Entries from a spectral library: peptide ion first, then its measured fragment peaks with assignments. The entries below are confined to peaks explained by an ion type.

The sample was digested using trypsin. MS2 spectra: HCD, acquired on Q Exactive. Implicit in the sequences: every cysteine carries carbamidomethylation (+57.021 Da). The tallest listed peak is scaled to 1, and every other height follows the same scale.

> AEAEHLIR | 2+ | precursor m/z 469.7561
84.045 / 0.23 = imm. E-H2O;
86.097 / 0.78 = imm. L/I;
102.055 / 0.46 = imm. E;
110.072 / 0.41 = imm. H;
112.087 / 0.12 = imm. R-NH3;
158.093 / 0.09 = y1-NH3+;
173.092 / 1.00 = a2+;
175.119 / 0.92 = y1+;
201.087 / 0.68 = b2+;
251.150 / 0.14 = int(HL);
267.107 / 0.06 = int(EH);
269.676 / 0.39 = y4++;
272.124 / 0.09 = b3+;
288.202 / 0.24 = y2+;
325.192 / 0.13 = y5-H2O++;
338.146 / 0.11 = int(AEH);
369.715 / 0.17 = y6++;
401.289 / 0.24 = y3+;
425.233 / 0.15 = y7-H2O++;
538.346 / 0.61 = y4+;
667.388 / 0.23 = y5+;
738.424 / 0.56 = y6+;
867.460 / 0.05 = y7+
Chance of being right: 0.98